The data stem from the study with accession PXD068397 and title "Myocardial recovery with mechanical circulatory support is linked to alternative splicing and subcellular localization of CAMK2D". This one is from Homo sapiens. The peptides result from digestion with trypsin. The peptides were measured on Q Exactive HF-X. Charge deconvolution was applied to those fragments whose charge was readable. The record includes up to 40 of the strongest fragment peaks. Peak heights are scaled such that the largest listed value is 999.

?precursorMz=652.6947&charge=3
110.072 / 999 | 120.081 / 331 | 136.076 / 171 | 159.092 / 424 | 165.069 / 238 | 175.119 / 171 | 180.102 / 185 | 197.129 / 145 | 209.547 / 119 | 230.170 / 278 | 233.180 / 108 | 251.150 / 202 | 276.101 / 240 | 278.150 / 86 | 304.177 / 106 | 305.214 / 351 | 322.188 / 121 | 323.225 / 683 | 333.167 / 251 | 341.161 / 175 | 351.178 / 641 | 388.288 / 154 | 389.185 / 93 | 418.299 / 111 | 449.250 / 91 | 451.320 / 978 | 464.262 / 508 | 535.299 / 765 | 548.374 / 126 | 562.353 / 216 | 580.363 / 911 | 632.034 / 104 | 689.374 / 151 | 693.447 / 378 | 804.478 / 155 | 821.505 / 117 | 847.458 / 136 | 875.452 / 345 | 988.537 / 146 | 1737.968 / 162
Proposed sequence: NVHLAPGWLM(+15.99)QLEK(+304.21)
Chance of being right: 99%
Precursor error: -0.0 ppm
Intensity explained: 71%
Bond coverage: 10 of 13
Species: Homo sapiens
Interpreted peaks:
451.32	y1
580.36	y2
693.45	y3
821.51	y4
351.18	b3
464.26	b4
535.30	b5
689.37	b7
875.45	b8
988.54	b9
562.35	y2-H2O
804.48	y4-NH3
333.17	b3-H2O
847.46	a8
251.15	HL internal
276.10	M(+15.99)Q internal
322.19	HLA internal
341.16	PGW internal
389.19	LM(+15.99)Q internal
110.07	Imm-H
159.09	Imm-W
305.21	cleaved tag